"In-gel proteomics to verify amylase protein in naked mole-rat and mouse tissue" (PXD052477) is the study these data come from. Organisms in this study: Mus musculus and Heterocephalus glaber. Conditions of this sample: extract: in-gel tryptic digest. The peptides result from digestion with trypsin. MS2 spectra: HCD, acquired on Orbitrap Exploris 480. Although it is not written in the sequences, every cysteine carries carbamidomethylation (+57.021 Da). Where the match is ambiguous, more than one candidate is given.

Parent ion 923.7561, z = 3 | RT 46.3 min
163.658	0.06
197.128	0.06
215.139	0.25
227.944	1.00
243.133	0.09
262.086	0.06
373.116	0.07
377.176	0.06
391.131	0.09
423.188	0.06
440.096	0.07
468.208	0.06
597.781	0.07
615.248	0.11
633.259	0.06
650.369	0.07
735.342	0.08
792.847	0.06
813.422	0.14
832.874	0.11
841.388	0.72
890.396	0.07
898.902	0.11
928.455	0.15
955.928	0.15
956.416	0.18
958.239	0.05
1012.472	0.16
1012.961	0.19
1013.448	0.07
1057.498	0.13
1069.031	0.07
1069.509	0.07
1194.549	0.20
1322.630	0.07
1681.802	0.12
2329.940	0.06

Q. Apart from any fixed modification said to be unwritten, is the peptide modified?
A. Yes. To be listed: oxidation on M5.

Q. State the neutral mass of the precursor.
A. Multiplying (m/z − 1.00728) by 3 gives a neutral mass of 2768.246 Da.

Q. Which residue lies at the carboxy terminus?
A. It is arginine (R).

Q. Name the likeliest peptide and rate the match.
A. EIENM(+15.99)ILNDPDFQHEDYNFLTR - 99%

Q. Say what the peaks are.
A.
* 650.37 = y5
* 813.42 = y6
* 928.46 = y7
* 1057.50 = y8
* 1194.55 = y9
* 597.78 = y9 2+
* 1322.63 = y10
* 735.34 = y11 2+
* 792.85 = y12 2+
* 841.39 = y13 2+
* 898.90 = y14 2+
* 955.93 = y15 2+
* 1012.47 = y16 2+
* 243.13 = b2
* 633.26 = b5
* 832.87 = y13-NH3 2+
* 890.40 = y14-NH3 2+
* 468.21 = b4-H2O
* 615.25 = b5-H2O
* 215.14 = a2
* 262.09 = internal NM(+15.99)
* 373.12 = internal ENM(+15.99)-H2O
* 391.13 = internal ENM(+15.99)